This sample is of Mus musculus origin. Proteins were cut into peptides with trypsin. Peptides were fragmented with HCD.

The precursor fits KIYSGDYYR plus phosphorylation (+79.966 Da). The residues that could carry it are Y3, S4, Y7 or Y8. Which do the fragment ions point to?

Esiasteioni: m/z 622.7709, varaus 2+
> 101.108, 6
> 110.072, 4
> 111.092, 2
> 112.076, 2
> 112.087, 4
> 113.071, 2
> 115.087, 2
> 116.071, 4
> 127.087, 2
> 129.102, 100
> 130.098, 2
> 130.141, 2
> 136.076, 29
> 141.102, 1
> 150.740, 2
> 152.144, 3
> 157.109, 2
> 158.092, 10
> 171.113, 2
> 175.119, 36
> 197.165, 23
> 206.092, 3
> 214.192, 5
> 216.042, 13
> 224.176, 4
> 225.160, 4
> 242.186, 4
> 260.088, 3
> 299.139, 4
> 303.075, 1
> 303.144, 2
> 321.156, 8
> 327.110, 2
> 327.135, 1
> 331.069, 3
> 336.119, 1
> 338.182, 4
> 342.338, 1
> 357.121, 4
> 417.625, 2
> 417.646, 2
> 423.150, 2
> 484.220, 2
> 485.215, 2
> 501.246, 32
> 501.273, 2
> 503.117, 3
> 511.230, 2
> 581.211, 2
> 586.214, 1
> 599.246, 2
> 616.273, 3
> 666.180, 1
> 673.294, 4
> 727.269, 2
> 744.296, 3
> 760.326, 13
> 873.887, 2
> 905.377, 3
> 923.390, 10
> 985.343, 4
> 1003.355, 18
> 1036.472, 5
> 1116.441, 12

b3 at 485.215 and y6 at 760.326 can be matched with the modification on Y3, but not with it on S4. When tested against y3 at 501.246, y5 at 673.294 and y6 at 760.326, the placement at Y3 holds and the placement at Y7 does not. The ions y3 at 501.246, y5 at 673.294 and y6 at 760.326 fit Y3 and not Y8. Assigned site Y3: KIY(ph)SGDYYR.

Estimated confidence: very high
Peak labels:
175.119: y1
338.182: y2
501.246: y3
616.273: y4
673.294: y5
760.326: y6
1003.355: y7
1116.441: y8
242.186: b2
485.215: b3
744.296: b6
157.109: y1-18
158.092: y1-17
321.156: y2-17
484.220: y3-17
599.246: y4-17
985.343: y7-18
224.176: b2-18
225.160: b2-17
727.269: b6-17
101.108: a1
214.192: a2
260.088: internal SGD
299.139: internal YY-28
303.075: internal Y(ph)S-28
327.135: internal YY
331.069: internal Y(ph)S
336.119: internal GDY
357.121: internal IY(ph)
423.150: internal SGDY
503.117: internal Y(ph)SGD
112.087: R-17 immonium
136.076: Y immonium
216.042: Y(ph) immonium